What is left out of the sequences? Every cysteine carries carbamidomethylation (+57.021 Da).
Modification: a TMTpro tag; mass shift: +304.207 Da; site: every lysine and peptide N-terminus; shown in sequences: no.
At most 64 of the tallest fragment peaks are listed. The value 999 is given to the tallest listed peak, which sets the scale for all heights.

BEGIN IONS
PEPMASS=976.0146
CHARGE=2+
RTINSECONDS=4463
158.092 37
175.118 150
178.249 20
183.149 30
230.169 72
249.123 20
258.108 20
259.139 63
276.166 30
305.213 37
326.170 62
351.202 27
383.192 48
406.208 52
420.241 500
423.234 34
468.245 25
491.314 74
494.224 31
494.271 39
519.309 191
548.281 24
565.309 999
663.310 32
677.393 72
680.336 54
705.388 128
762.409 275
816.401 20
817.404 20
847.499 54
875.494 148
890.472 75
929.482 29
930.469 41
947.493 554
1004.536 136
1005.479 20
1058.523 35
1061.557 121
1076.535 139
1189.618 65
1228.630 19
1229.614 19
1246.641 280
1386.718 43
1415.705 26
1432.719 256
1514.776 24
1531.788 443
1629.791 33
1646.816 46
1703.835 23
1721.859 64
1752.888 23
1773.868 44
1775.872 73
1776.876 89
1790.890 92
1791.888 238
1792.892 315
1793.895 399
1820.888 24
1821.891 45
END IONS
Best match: DVWGIEGPIDAAFTR [0.99]
Modifications: only the fixed ones; Precursor mass error: -1.3 ppm; Backbone bonds with an ion: 13 of 14; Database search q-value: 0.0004; From protein: Vitronectin (VTN, P04004); Residues: 198-212; Organism: Homo sapiens; Observed mass: 1950.015 Da
Annotated peaks:
158.092  y(1)-NH3
175.118  y(1)
249.123  int(FT)
258.108  int(DAA)
259.139  y(2)-NH3
276.166  y(2)
305.213  cleaved tag
326.170  int(PID)
383.192  int(GPID)
406.208  y(3)-NH3
420.241  b(1)
423.234  y(3)
468.245  int(PIDAA)
491.314  a(2)
494.271  y(4)
519.309  b(2)
548.281  y(5)-NH3
565.309  y(5)
663.310  y(6)-NH3
677.393  a(3)
680.336  y(6)
705.388  b(3)
762.409  b(4)
847.499  a(5)
875.494  b(5)
890.472  y(8)
929.482  y(9)-H2O
930.469  y(9)-NH3
947.493  y(9)
1004.536  b(6)
1058.523  y(10)-H2O
1061.557  b(7)
1076.535  y(10)
1189.618  y(11)
1228.630  y(12)-H2O
1229.614  y(12)-NH3
1246.641  y(12)
1386.718  b(10)
1415.705  y(13)-NH3
1432.719  y(13)
1531.788  y(14)

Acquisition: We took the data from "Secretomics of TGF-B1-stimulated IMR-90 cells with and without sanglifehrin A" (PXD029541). This sample is of Homo sapiens origin. Sample conditions: strain: IMR-90; material: lung fibroblast culture supernatant (secretome); method: TMT multiplexed, Orbitrap Fusion Lumos; extract: tryptic peptides. The proteins underwent trypsin digestion.